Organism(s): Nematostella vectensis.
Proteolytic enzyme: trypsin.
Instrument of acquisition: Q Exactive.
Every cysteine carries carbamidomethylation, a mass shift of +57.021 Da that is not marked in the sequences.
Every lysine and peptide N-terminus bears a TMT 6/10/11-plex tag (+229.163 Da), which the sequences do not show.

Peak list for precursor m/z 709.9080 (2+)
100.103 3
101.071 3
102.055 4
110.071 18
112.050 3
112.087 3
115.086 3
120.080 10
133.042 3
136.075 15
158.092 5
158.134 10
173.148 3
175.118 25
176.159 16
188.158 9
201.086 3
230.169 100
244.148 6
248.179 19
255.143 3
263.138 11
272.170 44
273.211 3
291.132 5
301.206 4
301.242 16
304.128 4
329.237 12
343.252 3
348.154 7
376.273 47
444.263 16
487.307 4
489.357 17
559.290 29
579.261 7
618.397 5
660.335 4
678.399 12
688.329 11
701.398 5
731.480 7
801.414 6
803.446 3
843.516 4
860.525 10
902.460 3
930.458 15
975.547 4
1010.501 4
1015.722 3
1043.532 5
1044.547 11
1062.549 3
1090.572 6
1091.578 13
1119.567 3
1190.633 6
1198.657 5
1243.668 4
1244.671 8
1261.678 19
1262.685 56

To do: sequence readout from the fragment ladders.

The precursor appears at m/z 709.9080 with charge 2+; its neutral mass is 1417.801 Da.

The y ladder begins at 19.018 (water plus a proton) and is read from the C-terminus:
y1 376.273: +357.255 = K(+229.16)
y2 489.357: +113.084 = L/I
y3 618.397: +129.040 = E
y4 731.480: +113.083 = L/I
y5 860.525: +129.045 = E
y6 975.547: +115.022 = D
y7 1090.572: +115.025 = D
Spacing between the final y ion and MH+: 328.24 = V with the terminal +229.16

b ions in order from the N-terminus, measured from a proton (1.007):
b1 329.237: +328.230 = V with the terminal +229.16
b2 444.263: +115.026 = D
b3 559.290: +115.027 = D
b4 688.329: +129.039 = E
b5 801.414: +113.085 = L/I
b6 930.458: +129.044 = E
b7 1043.532: +113.074 = L/I
Last b ion to MH+ minus water: 357.27 = K(+229.16)

Peptide match VDDELEIK; calc. mass 1417.807 Da. These steps cannot tell L from I.

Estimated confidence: confident, 99%
Fragment annotation:
* 376.273 = y1
* 489.357 = y2
* 618.397 = y3
* 731.480 = y4
* 860.525 = y5
* 975.547 = y6
* 1090.572 = y7
* 329.237 = b1
* 444.263 = b2
* 559.290 = b3
* 688.329 = b4
* 801.414 = b5
* 930.458 = b6
* 1043.532 = b7
* 301.242 = a1
* 660.335 = a4
* 902.460 = a6
* 701.398 = precursor-17^2
* 102.055 = imm. E
* 230.169 = whole tag